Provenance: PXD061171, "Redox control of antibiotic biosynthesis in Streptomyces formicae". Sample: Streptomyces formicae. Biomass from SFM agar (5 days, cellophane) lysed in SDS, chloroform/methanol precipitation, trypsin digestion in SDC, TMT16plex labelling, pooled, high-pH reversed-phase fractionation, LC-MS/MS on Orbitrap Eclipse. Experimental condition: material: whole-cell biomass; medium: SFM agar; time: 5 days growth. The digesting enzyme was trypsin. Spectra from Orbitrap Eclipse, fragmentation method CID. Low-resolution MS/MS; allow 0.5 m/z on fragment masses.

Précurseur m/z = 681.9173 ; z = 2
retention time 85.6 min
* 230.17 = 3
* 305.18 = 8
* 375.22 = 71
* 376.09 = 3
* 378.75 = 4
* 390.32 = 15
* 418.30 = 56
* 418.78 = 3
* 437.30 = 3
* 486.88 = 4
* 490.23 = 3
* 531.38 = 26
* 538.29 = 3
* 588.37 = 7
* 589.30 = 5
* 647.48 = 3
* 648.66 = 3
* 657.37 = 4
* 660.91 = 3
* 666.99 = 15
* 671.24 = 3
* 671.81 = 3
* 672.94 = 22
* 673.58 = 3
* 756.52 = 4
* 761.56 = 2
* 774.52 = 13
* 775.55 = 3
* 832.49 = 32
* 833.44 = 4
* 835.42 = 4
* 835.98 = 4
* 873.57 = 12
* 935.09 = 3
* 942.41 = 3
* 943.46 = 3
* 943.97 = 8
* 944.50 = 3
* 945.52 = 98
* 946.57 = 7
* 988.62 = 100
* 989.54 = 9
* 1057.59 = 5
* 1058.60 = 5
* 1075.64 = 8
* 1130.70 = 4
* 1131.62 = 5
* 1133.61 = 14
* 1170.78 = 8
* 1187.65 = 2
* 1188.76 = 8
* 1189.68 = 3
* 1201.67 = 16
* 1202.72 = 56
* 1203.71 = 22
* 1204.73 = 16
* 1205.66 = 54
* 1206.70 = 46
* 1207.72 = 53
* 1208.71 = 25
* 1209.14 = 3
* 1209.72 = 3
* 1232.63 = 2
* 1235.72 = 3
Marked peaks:
ion	m/z
y3	375.22
y3 isotope	376.09
a1	390.32
b1	418.30
y4	490.23
b2	531.38
b3	588.37
a4	647.48
b4-H2O	657.37
parent-H2O++	672.94
b5-H2O	756.52
b5	774.52
y8	832.49
y8 isotope	833.44
b6	873.57
y9	945.52
y9 isotope	946.57
b7	988.62
b7 isotope	989.54
b8-H2O	1057.59
b8	1075.64
b9-H2O	1170.78
b9	1188.76
b9 isotope	1189.68
Peptide matches:
1. (+304.21)-IIGSVVDSIR | 0.99
PTMs: a TMTpro tag on the N-terminus | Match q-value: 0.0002 | Source protein: Putative YciO protein, TsaC/YrdC-like protein (KY5_0474, A0A291Q1M2) | Location: 16-25